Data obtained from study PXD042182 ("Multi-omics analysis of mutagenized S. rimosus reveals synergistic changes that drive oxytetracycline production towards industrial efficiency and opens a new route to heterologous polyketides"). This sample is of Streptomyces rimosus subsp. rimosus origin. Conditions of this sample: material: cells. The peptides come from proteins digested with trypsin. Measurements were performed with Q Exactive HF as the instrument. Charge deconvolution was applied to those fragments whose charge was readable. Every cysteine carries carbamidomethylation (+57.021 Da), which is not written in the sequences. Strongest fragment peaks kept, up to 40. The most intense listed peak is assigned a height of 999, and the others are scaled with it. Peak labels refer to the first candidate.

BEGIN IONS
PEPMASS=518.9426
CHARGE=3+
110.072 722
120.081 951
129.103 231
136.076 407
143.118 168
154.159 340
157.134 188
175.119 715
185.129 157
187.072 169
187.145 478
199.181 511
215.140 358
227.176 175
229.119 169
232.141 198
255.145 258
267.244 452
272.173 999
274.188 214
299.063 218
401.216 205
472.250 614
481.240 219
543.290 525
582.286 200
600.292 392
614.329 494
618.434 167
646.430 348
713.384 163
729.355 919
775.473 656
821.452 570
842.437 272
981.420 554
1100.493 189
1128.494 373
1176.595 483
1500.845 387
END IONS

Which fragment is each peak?
ion	m/z
y1 +R	175.119
y2 +P	272.173
y3 +E	401.216
y4 +A	472.250
y5 +A	543.290
y6 +A	614.329
y7 +D	729.355
y8 +I	842.437
b7	713.384
y2-17	255.145
b6-18	582.286

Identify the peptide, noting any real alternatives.
ATGEQLLIDAAAEPR [confident]

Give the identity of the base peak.
Ion: y2. m/z: 272.173. Corresponds to the last 2 residues (PR), charge 1+.

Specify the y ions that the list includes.
y1, y2, y3, y4, y5, y6, y7 and y8.